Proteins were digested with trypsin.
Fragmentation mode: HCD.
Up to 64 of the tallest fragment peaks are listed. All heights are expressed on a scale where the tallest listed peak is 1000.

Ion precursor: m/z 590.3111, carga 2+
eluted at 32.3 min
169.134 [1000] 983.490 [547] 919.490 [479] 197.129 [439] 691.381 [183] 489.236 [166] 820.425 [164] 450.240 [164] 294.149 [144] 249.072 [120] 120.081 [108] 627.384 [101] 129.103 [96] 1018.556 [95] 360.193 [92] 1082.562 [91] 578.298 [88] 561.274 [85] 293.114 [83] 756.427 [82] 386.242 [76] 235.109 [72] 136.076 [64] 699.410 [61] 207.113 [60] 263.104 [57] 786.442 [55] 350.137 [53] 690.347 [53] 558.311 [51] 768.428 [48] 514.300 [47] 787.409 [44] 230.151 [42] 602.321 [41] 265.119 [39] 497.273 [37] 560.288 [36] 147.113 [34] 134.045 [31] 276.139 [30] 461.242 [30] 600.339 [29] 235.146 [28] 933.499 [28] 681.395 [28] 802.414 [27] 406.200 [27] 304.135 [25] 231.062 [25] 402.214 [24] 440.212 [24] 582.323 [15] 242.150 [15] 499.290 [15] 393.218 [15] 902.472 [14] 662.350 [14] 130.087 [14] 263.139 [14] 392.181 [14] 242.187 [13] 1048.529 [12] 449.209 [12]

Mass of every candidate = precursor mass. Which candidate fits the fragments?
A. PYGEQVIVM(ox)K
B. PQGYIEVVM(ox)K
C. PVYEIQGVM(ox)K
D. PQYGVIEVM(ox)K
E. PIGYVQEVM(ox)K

Option: C; peptide: PVYEIQGVM(ox)K.

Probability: 99%
Labelled peaks: y1-H2O (129.10), y1-NH3 (130.09), imm. Y (136.08), y1 (147.11), a2 (169.13), b2 (197.13), y2-CH4SO (230.15), VY-CO internal (235.15), IQ internal (242.15), VY internal (263.14), YE-CO internal (265.12), y2-H2O (276.14), YE internal (293.11), y2 (294.15), GVM(ox) internal (304.14), b3 (360.19), y4-CH4SO (386.24), VYE internal (392.18), y3 (393.22), YEI internal (406.20), y4 (450.24), a4 (461.24), b4 (489.24), y5-CH4SO (514.30), prec-CH4SO 2+ (558.31), y5-NH3 (561.27), y5 (578.30), b5 (602.32), y6-CH4SO (627.38), y6 (691.38), y7-CH4SO (756.43), b7 (787.41), y7-H2O (802.41), y7 (820.43), y8-CH4SO (919.49), y8 (983.49), y9-CH4SO (1018.56), y9 (1082.56)